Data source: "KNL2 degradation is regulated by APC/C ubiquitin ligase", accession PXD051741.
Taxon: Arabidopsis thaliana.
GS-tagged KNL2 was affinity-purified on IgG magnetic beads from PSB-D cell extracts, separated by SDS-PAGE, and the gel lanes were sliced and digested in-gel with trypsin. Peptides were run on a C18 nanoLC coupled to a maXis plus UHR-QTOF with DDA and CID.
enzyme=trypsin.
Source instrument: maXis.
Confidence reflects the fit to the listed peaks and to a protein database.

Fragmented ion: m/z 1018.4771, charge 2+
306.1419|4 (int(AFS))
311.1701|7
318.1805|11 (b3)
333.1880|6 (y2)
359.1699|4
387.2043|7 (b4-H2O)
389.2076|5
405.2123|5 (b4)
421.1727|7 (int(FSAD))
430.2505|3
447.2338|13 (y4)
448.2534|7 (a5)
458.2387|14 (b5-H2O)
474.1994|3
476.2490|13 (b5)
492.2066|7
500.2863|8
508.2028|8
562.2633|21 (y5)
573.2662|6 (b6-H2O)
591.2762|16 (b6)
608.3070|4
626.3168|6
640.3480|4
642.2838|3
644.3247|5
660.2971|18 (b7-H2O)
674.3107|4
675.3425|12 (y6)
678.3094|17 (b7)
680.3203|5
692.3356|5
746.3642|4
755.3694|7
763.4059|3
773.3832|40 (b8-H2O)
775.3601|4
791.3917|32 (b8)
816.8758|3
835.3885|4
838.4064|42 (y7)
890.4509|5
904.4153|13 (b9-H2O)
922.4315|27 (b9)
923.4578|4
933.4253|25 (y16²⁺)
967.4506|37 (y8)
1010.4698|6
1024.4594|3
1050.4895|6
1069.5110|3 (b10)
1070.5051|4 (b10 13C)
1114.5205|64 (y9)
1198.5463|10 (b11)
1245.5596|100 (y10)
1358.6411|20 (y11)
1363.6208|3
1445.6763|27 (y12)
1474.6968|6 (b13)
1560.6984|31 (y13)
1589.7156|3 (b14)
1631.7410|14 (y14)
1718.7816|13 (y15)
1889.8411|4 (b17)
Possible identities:
* VAFSADSIMFEYLDGGWK, confident, 99%
PTMs: none
Chemical formula: C95H134N20O28S
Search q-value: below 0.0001
Observed mass: 2034.940 Da
Order not fixed by the main ion series: V1-A2